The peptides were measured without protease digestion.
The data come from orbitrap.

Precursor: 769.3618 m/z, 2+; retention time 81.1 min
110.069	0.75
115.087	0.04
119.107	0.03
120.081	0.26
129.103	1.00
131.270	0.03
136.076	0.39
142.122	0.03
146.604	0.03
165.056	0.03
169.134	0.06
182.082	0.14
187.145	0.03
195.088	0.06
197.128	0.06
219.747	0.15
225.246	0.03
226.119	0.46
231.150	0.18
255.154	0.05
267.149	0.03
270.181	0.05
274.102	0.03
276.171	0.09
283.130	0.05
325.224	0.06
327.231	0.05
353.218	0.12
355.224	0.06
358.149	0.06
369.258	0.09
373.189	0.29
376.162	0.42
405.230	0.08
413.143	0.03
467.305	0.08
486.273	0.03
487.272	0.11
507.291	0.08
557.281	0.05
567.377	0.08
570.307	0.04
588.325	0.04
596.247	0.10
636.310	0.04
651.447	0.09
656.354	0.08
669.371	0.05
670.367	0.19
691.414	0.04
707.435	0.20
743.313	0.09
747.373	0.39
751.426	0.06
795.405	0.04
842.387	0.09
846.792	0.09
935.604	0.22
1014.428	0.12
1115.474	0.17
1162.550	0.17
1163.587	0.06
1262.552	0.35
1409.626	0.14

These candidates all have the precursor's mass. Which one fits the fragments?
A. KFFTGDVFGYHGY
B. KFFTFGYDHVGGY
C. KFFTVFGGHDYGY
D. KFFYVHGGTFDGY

The answer is A.

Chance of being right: 0.99
Assignments:
110.069,immonium H
120.081,immonium F
136.076,immonium Y
182.082,y1
274.102,internal TGD
276.171,b2
358.149,y3-H2O
376.162,y3
405.230,b3-H2O
596.247,y5
743.313,y6
795.405,b7
842.387,y7
1014.428,y9
1115.474,y10
1162.550,b10
1262.552,y11
1409.626,y12